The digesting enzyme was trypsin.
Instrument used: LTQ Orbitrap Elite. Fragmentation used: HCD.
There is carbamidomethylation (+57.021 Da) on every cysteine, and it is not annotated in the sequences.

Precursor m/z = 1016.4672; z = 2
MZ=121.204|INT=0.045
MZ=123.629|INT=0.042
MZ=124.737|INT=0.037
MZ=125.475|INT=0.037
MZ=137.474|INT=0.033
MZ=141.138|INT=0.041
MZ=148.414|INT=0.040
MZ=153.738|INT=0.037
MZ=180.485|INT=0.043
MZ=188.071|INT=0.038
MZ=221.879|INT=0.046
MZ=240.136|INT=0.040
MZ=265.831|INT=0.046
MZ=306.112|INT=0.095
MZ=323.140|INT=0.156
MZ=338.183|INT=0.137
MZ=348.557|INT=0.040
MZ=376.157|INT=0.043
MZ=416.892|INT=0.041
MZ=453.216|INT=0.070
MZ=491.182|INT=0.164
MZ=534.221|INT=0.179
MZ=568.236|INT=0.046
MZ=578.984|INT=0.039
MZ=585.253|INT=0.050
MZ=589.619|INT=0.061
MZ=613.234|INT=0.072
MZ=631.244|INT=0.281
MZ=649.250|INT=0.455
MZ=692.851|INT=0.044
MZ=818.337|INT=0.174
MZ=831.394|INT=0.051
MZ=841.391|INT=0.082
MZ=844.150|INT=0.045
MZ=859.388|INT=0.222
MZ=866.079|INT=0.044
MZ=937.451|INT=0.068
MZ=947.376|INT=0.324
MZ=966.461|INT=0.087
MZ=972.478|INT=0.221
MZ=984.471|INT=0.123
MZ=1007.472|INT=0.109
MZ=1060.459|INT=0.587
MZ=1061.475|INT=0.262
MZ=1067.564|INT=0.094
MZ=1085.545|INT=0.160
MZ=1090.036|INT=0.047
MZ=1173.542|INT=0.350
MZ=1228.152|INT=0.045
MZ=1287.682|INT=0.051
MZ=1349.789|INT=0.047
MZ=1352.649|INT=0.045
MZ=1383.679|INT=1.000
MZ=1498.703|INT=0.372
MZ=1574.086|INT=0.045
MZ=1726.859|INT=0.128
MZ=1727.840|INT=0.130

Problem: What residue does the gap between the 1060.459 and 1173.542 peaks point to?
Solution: The match is leucine or isoleucine (L/I): gap 113.083, residue mass 113.084.

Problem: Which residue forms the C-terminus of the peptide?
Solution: R = arginine.

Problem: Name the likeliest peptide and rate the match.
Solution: GTM[Oxidation]K[Succinyl]DPIIIESYDDYR 0.99

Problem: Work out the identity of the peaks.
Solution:
306.112 → b3+
338.183 → y2+
376.157 → internal-M[Oxidation]K[Succinyl]
491.182 → internal-M[Oxidation]K[Succinyl]D
534.221 → b4+
568.236 → y4+
585.253 → b5-CH4SO+
631.244 → b5-H2O+
649.250 → b5+
818.337 → y6+
831.394 → a7+
859.388 → b7+
947.376 → y7+
972.478 → b8+
984.471 → parent-CH4SO++
1060.459 → y8+
1173.542 → y9+
1383.679 → y11+
1498.703 → y12+

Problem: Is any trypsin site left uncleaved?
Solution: The peptide contains none.

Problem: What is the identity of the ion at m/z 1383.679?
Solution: At m/z 1383.679: y11+, corresponding to the last 11 residues (PIIIESYDDYR), charge 1+.

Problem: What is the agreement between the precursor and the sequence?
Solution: The error is +2.7 ppm, given a calculated m/z of 1016.4644.